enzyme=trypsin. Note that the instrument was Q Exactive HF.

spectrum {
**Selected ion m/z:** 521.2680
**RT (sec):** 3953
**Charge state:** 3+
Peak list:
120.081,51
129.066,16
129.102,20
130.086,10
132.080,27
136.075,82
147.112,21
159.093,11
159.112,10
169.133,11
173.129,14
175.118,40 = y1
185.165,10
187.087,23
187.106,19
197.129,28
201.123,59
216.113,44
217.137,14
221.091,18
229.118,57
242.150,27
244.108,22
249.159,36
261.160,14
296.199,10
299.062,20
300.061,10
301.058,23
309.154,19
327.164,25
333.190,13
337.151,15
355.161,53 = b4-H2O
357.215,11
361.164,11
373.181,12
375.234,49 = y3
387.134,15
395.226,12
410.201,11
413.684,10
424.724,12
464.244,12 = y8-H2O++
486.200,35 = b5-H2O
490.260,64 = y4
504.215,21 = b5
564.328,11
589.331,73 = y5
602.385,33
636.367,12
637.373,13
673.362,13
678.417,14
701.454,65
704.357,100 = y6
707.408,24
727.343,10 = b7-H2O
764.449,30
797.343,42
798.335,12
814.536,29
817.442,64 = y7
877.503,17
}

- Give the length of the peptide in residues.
  14 residues in total.

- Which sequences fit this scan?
  EGSVMLQIDVDTVR
Confidence: almost certain

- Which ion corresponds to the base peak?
  The ion y6 accounts for m/z 704.357: the last 6 residues (DVDTVR), charge 1+.

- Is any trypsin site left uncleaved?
  No missed sites.

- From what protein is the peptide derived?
  Methanethiol oxidase (SELENBP1, Q2KJ32), residues 420 to 433.